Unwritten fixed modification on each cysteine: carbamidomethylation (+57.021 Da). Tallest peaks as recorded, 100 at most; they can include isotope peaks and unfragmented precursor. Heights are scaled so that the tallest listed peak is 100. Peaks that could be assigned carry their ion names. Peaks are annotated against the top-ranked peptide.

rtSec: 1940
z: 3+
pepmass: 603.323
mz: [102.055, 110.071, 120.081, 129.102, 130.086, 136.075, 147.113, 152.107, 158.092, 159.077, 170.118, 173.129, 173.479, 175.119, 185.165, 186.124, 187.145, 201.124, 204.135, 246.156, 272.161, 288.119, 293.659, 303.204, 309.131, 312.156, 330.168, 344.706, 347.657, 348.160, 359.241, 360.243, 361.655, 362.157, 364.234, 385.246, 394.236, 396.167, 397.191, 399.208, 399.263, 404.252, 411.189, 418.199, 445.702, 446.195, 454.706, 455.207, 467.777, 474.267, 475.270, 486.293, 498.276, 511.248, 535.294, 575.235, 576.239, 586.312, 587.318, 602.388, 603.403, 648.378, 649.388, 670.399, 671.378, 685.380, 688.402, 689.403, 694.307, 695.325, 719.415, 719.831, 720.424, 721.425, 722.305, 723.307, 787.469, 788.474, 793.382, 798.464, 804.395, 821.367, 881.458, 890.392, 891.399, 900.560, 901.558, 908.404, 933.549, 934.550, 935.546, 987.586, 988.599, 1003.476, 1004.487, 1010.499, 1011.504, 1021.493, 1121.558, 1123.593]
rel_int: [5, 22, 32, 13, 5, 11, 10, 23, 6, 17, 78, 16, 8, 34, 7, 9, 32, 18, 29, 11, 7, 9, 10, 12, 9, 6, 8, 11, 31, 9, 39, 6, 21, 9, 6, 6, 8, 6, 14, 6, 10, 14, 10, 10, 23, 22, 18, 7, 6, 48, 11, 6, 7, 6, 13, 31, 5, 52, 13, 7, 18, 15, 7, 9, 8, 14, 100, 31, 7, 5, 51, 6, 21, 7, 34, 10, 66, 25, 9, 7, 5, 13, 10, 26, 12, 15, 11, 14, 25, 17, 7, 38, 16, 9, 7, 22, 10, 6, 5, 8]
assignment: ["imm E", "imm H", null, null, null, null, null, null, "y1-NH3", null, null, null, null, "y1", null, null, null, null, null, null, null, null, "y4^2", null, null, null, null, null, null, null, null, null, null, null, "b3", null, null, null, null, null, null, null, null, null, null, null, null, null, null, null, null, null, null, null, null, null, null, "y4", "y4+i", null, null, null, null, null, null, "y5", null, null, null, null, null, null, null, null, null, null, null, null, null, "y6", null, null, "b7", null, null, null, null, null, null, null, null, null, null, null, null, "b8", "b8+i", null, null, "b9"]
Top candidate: LLHGMK(+86.04)DEIVPWQR, probability 40%

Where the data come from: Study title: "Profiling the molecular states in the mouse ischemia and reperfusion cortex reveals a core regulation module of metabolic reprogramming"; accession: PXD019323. organism=Mus musculus. Enzyme used for proteolysis: trypsin. The instrument in this experiment was Q Exactive Plus; ions were fragmented by HCD.